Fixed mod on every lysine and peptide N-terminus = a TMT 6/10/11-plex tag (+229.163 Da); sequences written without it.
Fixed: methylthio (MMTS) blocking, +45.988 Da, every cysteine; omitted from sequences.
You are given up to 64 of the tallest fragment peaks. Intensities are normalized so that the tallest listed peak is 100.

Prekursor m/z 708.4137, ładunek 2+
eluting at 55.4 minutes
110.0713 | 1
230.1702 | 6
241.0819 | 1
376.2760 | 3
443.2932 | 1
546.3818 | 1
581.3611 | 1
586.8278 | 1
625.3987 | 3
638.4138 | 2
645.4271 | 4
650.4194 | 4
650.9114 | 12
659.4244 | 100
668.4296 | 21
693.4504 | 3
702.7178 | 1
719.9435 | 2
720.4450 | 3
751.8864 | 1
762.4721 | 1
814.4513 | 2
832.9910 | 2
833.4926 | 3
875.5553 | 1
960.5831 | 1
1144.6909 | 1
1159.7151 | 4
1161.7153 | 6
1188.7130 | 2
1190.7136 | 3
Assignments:
376.2760,y1
546.3818,y3
693.4504,y4
443.2932,b2
762.4721,y5-H3PO4
875.5553,y6-H3PO4
625.3987,b4-H3PO4
659.4244,parent-H3PO4++
230.1702,intact tag
Possible sequences:
- GRLS(ph)FGIK: 0.99
Modifications: phosphorylation on S4 | Formula: C56[13C]8H109N14[15N]2O17P | Monoisotopic mass: 1414.8103 Da | Precursor mass error: +1.8 ppm | Explained intensity: 60% | From protein: Svs2 protein (Semg1, Q3B802) | Residues: 45-52 | Organism: Mus musculus | Order not shown by the fragments: G1-R2, L3-S4, G6-I7

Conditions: The material is from Mus musculus. Sample details: strain: C57BL/6J; material: quadriceps muscle; extract: TiO2 phosphopeptide enrichment (acetyl-lysine flow-through); sex: male; mixed groups: young, aged, aged + Corylin, pooled reference. Enzymatic digestion was performed using trypsin. Instrument of acquisition: Orbitrap Fusion Lumos.